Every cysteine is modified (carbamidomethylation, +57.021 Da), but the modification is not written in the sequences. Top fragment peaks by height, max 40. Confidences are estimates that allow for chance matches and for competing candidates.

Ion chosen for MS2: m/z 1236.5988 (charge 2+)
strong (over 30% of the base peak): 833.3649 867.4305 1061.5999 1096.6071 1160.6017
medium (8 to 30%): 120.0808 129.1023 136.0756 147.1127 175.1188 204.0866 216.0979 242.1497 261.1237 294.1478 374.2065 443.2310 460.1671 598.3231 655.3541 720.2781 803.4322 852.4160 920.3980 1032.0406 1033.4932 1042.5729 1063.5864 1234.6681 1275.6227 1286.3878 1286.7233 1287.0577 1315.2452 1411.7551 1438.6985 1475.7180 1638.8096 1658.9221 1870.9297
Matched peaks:
y10	1160.6017
y7	867.4305
y10-CH4SO	1096.6071
b7	833.3649
b2	216.0979
internal PY	261.1237
y7-CH4SO	803.4322
b4	460.1671
imm(Y)	136.0756
b6	720.2781
y1-H2O	129.1023
b9	1033.4932
b8	920.3980
y12	1438.6985
y2	294.1478
internal PYL	374.2065
imm(F)	120.0808
y14	1638.8096
y5	655.3541
y11	1275.6227
y1	147.1127
Top candidate: SQEDPYLSIYDPPVPDFTIM(+15.99)K at M+1 - fairly confident, 90%
Mods: oxidation on M20
Molecular formula: C113H167N23O37S
Calculated monoisotopic mass: 2470.1614 Da
Backbone bonds with an ion: 12 of 20
Measured neutral mass: 2471.183 Da (M+1 peak)

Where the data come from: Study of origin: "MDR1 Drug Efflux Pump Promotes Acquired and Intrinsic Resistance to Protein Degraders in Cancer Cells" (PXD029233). Origin (species): Homo sapiens. The study asks how cancer cells acquire resistance to PROTAC protein degraders. Total proteomes of degrader-resistant cancer cell lines, such as MZ1-resistant SUM159 cells, were compared with parental cells to identify resistance mechanisms, which pointed to the drug efflux pump MDR1. Sample details: strain: SUM159; material: cancer cells; resistance: MZ1-resistant; extract: total proteome. Digestion protease: trypsin. Frag. method: HCD.